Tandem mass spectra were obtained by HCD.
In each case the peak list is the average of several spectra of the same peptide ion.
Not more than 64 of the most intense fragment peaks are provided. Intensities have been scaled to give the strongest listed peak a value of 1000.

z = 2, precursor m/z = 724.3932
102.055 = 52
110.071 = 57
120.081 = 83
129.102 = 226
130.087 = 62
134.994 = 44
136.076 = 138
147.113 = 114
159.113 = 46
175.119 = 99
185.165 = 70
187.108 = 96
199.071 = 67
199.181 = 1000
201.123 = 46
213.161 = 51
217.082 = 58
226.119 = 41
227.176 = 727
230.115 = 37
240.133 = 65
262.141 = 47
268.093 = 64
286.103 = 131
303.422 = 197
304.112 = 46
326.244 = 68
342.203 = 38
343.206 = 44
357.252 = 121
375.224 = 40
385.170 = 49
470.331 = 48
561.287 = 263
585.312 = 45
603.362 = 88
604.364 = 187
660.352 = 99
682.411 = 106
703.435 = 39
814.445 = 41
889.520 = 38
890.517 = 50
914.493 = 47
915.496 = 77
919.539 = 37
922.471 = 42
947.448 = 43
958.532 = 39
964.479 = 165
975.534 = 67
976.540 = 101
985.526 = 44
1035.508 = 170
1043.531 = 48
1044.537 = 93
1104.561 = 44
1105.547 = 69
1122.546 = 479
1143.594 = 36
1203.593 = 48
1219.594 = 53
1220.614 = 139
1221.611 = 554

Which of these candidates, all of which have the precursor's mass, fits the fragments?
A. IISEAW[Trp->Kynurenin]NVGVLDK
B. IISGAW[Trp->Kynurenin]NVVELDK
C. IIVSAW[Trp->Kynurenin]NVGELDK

C. A count of matched b and y ions gives 5 for A, 5 for B and 11 for C.

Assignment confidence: almost certain
Fragment ions: 102.055 Imm-E, 129.102 y1-18, 130.087 y1-17, 147.113 y1, 159.113 internal VS-28, 185.165 internal IV-28, 187.108 internal VS, 199.181 a2, 213.161 internal IV, 227.176 b2, 262.141 y2, 326.244 b3, 375.224 y3, 561.287 y5, 660.352 y6, 947.448 y8-17, 964.479 y8, 1035.508 y9, 1122.546 y10, 1203.593 y11-18, 1221.611 y11